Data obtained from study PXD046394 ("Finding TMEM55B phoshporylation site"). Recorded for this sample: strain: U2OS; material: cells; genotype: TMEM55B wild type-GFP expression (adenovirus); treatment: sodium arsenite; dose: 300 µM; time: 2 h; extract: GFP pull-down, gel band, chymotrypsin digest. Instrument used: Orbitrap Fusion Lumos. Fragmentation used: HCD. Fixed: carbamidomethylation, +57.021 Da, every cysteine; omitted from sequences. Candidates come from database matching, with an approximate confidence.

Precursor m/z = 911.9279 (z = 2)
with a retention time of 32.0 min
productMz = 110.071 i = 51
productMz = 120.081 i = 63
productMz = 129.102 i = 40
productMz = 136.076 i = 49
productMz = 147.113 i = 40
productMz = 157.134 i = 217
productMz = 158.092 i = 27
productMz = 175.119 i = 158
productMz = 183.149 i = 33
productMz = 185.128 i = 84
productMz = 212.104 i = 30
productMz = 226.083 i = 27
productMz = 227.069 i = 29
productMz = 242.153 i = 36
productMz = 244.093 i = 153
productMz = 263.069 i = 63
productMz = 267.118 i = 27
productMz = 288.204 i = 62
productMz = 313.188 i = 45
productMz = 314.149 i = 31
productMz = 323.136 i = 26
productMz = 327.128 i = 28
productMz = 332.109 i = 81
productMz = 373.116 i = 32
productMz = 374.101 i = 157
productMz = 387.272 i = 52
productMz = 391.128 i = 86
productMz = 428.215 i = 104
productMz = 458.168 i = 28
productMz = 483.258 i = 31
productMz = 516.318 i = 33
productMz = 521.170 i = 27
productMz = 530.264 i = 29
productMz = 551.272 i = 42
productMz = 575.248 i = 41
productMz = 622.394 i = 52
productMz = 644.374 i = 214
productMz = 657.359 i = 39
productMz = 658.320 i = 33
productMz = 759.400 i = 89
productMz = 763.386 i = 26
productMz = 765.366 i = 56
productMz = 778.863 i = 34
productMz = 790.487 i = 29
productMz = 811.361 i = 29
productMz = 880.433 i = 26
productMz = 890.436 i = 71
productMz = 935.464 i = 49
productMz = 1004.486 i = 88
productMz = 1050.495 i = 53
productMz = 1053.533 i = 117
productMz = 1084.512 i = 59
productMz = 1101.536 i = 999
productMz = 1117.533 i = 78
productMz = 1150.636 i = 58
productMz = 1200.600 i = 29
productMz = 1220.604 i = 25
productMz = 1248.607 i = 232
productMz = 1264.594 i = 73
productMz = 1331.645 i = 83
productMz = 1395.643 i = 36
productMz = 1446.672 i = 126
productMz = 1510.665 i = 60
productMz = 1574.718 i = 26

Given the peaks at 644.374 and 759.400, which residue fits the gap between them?
Gap 115.026: aspartate (D), residue mass 115.027.

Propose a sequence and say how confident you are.
#1 AIQDM(+15.99)FPNMDQEVIR (very strong, 99%)

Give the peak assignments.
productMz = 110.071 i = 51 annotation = n/a
productMz = 120.081 i = 63 annotation = immonium F
productMz = 129.102 i = 40 annotation = n/a
productMz = 136.076 i = 49 annotation = n/a
productMz = 147.113 i = 40 annotation = n/a
productMz = 157.134 i = 217 annotation = a2
productMz = 158.092 i = 27 annotation = y1-NH3
productMz = 175.119 i = 158 annotation = y1
productMz = 183.149 i = 33 annotation = n/a
productMz = 185.128 i = 84 annotation = b2
productMz = 212.104 i = 30 annotation = int(PN)
productMz = 226.083 i = 27 annotation = n/a
productMz = 227.069 i = 29 annotation = n/a
productMz = 242.153 i = 36 annotation = n/a
productMz = 244.093 i = 153 annotation = int(QD)
productMz = 263.069 i = 63 annotation = int(DM(+15.99))
productMz = 267.118 i = 27 annotation = n/a
productMz = 288.204 i = 62 annotation = y2
productMz = 313.188 i = 45 annotation = b3
productMz = 314.149 i = 31 annotation = n/a
productMz = 323.136 i = 26 annotation = n/a
productMz = 327.128 i = 28 annotation = n/a
productMz = 332.109 i = 81 annotation = n/a
productMz = 373.116 i = 32 annotation = n/a
productMz = 374.101 i = 157 annotation = n/a
productMz = 387.272 i = 52 annotation = y3
productMz = 391.128 i = 86 annotation = int(QDM(+15.99))
productMz = 428.215 i = 104 annotation = b4
productMz = 458.168 i = 28 annotation = int(PNMD)
productMz = 483.258 i = 31 annotation = n/a
productMz = 516.318 i = 33 annotation = y4
productMz = 521.170 i = 27 annotation = n/a
productMz = 530.264 i = 29 annotation = n/a
productMz = 551.272 i = 42 annotation = y9++
productMz = 575.248 i = 41 annotation = b5
productMz = 622.394 i = 52 annotation = n/a
productMz = 644.374 i = 214 annotation = y5
productMz = 657.359 i = 39 annotation = n/a
productMz = 658.320 i = 33 annotation = b6-CH4SO
productMz = 759.400 i = 89 annotation = y6
productMz = 763.386 i = 26 annotation = n/a
productMz = 765.366 i = 56 annotation = n/a
productMz = 778.863 i = 34 annotation = n/a
productMz = 790.487 i = 29 annotation = n/a
productMz = 811.361 i = 29 annotation = y13-NH3++
productMz = 880.433 i = 26 annotation = n/a
productMz = 890.436 i = 71 annotation = y7
productMz = 935.464 i = 49 annotation = n/a
productMz = 1004.486 i = 88 annotation = y8
productMz = 1050.495 i = 53 annotation = n/a
productMz = 1053.533 i = 117 annotation = n/a
productMz = 1084.512 i = 59 annotation = y9-NH3
productMz = 1101.536 i = 999 annotation = y9
productMz = 1117.533 i = 78 annotation = n/a
productMz = 1150.636 i = 58 annotation = n/a
productMz = 1200.600 i = 29 annotation = n/a
productMz = 1220.604 i = 25 annotation = n/a
productMz = 1248.607 i = 232 annotation = y10
productMz = 1264.594 i = 73 annotation = n/a
productMz = 1331.645 i = 83 annotation = y11-CH4SO
productMz = 1395.643 i = 36 annotation = y11
productMz = 1446.672 i = 126 annotation = y12-CH4SO
productMz = 1510.665 i = 60 annotation = y12
productMz = 1574.718 i = 26 annotation = n/a

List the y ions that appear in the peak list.
y1, y2, y3, y4, y5, y6, y7, y8, y9, y10, y11 and y12.